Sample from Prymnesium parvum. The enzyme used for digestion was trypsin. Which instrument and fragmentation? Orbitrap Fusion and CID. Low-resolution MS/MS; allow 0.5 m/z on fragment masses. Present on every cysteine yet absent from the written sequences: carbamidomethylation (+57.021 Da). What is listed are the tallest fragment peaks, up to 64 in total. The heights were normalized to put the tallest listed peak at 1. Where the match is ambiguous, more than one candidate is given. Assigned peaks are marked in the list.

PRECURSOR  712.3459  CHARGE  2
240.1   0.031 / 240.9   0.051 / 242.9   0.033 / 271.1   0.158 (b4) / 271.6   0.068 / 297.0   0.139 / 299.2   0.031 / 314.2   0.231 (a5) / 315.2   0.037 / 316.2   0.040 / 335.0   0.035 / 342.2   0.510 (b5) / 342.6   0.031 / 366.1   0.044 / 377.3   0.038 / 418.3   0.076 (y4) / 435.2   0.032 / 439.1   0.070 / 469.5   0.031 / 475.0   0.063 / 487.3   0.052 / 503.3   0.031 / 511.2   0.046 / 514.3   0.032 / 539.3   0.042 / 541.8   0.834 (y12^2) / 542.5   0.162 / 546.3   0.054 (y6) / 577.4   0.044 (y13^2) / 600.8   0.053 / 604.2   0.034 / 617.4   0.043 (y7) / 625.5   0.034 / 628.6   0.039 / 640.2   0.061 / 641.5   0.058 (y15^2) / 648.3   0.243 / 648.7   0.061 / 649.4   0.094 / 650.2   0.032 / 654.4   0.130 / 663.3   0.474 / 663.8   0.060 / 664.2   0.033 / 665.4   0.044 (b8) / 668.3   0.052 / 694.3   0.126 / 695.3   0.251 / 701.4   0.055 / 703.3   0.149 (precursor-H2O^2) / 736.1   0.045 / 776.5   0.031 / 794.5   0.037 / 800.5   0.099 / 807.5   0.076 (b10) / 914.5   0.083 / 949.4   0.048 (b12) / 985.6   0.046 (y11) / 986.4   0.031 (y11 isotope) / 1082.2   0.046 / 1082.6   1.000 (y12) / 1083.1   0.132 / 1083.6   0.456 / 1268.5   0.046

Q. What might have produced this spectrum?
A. AAAGAPPEAAAAGGEGR - 0.99

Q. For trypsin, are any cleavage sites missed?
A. No missed sites.

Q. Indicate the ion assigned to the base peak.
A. The peak at m/z 1082.6 comes from y12, that is, the last 12 residues (PPEAAAAGGEGR), charge 1+.

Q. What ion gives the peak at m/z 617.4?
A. The ion y7 accounts for m/z 617.4: the last 7 residues (AAGGEGR), charge 1+.

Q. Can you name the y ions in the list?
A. y4, y6, y7, y11, y12, y13 and y15.